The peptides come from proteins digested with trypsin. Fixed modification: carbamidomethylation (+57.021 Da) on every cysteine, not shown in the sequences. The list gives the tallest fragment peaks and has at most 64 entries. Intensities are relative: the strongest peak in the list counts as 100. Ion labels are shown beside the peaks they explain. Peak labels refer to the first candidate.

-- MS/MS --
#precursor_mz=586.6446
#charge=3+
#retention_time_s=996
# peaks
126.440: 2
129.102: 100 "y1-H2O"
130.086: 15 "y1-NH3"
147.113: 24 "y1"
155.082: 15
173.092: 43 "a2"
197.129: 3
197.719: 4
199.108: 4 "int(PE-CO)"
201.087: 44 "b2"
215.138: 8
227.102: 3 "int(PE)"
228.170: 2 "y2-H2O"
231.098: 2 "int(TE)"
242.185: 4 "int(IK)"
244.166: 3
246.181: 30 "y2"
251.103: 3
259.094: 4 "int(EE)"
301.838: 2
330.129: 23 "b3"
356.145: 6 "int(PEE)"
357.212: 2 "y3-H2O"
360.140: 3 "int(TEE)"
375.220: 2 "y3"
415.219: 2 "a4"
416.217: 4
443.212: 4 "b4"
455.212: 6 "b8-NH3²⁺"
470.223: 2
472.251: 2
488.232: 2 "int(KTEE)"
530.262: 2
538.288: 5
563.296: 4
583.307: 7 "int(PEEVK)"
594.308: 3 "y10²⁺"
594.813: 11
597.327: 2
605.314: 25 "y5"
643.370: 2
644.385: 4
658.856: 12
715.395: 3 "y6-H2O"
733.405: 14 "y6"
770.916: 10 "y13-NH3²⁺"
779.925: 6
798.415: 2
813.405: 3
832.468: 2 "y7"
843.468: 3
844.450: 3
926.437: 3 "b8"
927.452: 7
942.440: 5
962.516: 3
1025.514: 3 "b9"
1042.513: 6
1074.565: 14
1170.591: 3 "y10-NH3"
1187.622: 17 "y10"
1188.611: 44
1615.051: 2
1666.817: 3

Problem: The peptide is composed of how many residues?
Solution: It has 15 residues.

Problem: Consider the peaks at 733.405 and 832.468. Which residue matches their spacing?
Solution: With a residue mass of 99.068, valine (V) matches the gap of 99.063.

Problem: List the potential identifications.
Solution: AEEIKPEEVKTEEVK
Match confidence: high, 99%

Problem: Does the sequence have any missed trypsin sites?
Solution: The chain stayed uncut after K10, which makes 1.

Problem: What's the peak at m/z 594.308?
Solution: The peak at m/z 594.308 belongs to y10²⁺, i.e. the last 10 residues (PEEVKTEEVK), charge 2+.

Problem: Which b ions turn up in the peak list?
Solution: b2, b3, b4, b8 and b9.